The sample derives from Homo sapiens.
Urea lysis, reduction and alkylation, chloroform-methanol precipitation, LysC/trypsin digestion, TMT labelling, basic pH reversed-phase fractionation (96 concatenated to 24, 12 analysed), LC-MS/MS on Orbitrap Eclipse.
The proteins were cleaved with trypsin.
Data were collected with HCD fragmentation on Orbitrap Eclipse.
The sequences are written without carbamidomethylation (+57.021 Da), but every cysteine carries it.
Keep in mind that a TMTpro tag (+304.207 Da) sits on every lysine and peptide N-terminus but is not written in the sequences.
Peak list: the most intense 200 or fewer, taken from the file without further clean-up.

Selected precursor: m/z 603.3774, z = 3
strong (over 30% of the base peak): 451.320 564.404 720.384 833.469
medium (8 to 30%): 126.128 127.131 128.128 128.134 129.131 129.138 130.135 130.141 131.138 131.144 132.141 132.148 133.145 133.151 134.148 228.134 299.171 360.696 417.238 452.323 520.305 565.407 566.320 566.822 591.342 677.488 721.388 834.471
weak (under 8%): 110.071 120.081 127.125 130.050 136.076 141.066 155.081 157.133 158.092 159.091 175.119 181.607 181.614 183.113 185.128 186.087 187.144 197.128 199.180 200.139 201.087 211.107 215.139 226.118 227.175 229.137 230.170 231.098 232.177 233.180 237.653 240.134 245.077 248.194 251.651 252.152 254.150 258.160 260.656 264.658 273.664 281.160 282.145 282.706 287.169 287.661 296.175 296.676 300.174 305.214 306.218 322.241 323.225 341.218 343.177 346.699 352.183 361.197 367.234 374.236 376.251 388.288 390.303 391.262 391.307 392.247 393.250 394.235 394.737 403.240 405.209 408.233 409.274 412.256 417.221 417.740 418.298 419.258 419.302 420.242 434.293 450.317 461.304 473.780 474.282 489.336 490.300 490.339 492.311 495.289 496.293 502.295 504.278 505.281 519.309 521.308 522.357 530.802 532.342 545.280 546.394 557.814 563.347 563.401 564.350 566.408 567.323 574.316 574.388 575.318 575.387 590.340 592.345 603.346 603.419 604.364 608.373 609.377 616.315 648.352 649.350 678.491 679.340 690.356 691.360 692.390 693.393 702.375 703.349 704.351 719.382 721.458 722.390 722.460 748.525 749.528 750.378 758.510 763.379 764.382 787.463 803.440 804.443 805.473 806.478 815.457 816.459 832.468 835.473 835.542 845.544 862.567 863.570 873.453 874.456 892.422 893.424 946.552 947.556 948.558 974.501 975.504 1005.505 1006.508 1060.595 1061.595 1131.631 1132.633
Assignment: SQAEIINALLK (99%)
Formula: C69[13C]14H144N16[15N]4O23
Calculated monoisotopic mass: 1807.1064 Da
Intensity explained: 73%
Bond coverage: 10 of 10
Species: Homo sapiens
Order not fixed by the main ion series: none
Ions assigned:
ion	m/z
tag reporter	126.128
tag reporter	127.125
tag reporter	127.131
tag reporter	128.128
tag reporter	128.134
tag reporter	129.131
tag reporter	129.138
tag reporter	130.135
tag reporter	130.141
tag reporter	131.138
tag reporter	131.144
tag reporter	132.141
tag reporter	132.148
tag reporter	133.145
tag reporter	133.151
tag reporter	134.148
int AL-CO	157.133
int NA-CO	158.092
int AL	185.128
int NA	186.087
int II-CO	199.180
int IN-CO	200.139
int AE	201.087
int II	227.175
int IN	228.134
int IN isotope	229.137
y2²⁺	282.706
int INA	299.171
int INA isotope	300.174
tag ion	305.214
tag ion isotope	306.218
int IIN	341.218
b1	392.247
b1 isotope	393.250
int IINA	412.256
y1-NH3	434.293
y1	451.320
y1 isotope	452.323
a2	492.311
b2-H2O	502.295
b2	520.305
b2 isotope	521.308
y2-H2O	546.394
a3	563.347
a3 isotope	564.350
y2	564.404
y2 isotope	565.407
y2 2nd isotope	566.408
b3-NH3	574.316
b3-NH3 isotope	575.318
b3	591.342
b3 isotope	592.345
y3	677.488
y3 isotope	678.491
a4	692.390
a4 isotope	693.393
b4-H2O	702.375
b4	720.384
b4 isotope	721.388
b4 2nd isotope	722.390
y4	748.525
y4 isotope	749.528
a5	805.473
a5 isotope	806.478
b5-H2O	815.457
b5-H2O isotope	816.459
b5	833.469
b5 isotope	834.471
b5 2nd isotope	835.473
y5-NH3	845.544
y5	862.567
y5 isotope	863.570
b6	946.552
b6 isotope	947.556
b6 2nd isotope	948.558
b7	1060.595
b7 isotope	1061.595
b8	1131.631
b8 isotope	1132.633